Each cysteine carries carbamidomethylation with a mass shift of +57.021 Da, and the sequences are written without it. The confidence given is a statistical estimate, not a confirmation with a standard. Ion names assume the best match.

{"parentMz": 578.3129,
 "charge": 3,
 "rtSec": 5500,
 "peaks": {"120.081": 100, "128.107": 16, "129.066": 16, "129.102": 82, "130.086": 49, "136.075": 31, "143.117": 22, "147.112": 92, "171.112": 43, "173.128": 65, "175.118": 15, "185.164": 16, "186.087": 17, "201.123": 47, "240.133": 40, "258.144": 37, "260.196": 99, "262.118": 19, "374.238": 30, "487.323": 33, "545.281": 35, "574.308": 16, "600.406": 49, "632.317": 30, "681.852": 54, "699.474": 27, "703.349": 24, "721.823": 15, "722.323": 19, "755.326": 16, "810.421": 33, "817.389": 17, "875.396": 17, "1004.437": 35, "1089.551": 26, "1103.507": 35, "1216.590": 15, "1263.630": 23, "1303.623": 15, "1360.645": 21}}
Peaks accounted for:
147.112  y1 +K
260.196  y2 +L
1263.630  y10
632.317  y10(2+)
681.852  y11(2+) +V
810.421  y14(2+) +GSL
171.112  b2 +LG
258.144  b3 +S
129.102  y1-H2O
130.086  y1-NH3
240.133  b3-H2O
143.117  a2
173.128  int(SL-CO)
201.123  int(SL)
120.081  imm(F)
Candidate: LGSLVENNERVFDLK
Estimated probability: 99%
Could also be: none close
Modified residues: none
Elemental formula: C76H125N21O25
Calculated mass: 1731.9155 Da
Bonds covered: 7 of 14
Protein's organism: Sparus aurata
Order not fixed by the main ion series: E6-D13
Looks chimeric with: GRVNFENNTVILGGLK [z=3] - y4 374.238, y5 487.323, b5 574.308, y6 600.406, y7 699.474, b6 703.349, b7 817.389

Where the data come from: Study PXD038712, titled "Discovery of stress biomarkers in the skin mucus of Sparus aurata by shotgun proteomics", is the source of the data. organism=Sparus aurata. Sample conditions: material: skin mucus; treatment: hypoxia. The protease here was trypsin. The spectra were recorded on Q Exactive.